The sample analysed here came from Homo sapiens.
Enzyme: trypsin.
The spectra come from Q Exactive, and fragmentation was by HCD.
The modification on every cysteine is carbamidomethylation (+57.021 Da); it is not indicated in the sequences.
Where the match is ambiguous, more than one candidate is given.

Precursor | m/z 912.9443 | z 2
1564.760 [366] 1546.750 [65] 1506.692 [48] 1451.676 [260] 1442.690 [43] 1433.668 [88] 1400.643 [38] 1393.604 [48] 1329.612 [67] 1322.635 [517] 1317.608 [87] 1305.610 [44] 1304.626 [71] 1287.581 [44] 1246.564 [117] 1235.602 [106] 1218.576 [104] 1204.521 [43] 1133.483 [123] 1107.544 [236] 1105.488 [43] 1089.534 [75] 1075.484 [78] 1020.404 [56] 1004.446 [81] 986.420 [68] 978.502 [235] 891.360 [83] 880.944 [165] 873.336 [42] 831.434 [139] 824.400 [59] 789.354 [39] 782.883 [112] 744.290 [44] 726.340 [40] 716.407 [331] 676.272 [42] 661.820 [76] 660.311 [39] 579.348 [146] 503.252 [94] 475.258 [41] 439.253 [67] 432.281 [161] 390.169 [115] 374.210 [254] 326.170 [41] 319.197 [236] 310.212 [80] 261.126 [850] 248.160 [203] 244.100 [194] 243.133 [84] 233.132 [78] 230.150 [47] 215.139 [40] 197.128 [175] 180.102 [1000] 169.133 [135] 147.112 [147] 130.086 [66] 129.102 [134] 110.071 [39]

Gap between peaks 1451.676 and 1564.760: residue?
Difference 113.084, in line with leucine or isoleucine (L/I) (residue mass 113.084).

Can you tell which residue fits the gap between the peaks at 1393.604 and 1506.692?
They sit 113.088 apart, and that matches leucine or isoleucine (L/I) (residue mass 113.084).

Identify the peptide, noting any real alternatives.
* LM(+15.99)LESQEFDHFLATK (99%)

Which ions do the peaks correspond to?
147.112: y1, 248.160: y2, 319.197: y3, 432.281: y4, 579.348: y5, 716.407: y6, 831.434: y7, 978.502: y8, 1107.544: y9, 1235.602: y10, 1322.635: y11, 661.820: y11++, 1451.676: y12, 726.340: y12++, 1564.760: y13, 782.883: y13++, 261.126: b2, 374.210: b3, 503.252: b4, 1393.604: b11, 1506.692: b12, 129.102: y1-H2O, 130.086: y1-NH3, 230.150: y2-H2O, 1089.534: y9-H2O, 1218.576: y10-NH3, 1304.626: y11-H2O, 1305.610: y11-NH3, 1433.668: y12-H2O, 1546.750: y13-H2O, 197.128: b2-CH4SO, 310.212: b3-CH4SO, 439.253: b4-CH4SO, 1329.612: b11-CH4SO, 1442.690: b12-CH4SO, 233.132: a2, 475.258: a4, 880.944: parent-CH4SO++, 215.139: int. LE-CO, 243.133: int. LE, 390.169: int. M(+15.99)LE, 110.071: immonium H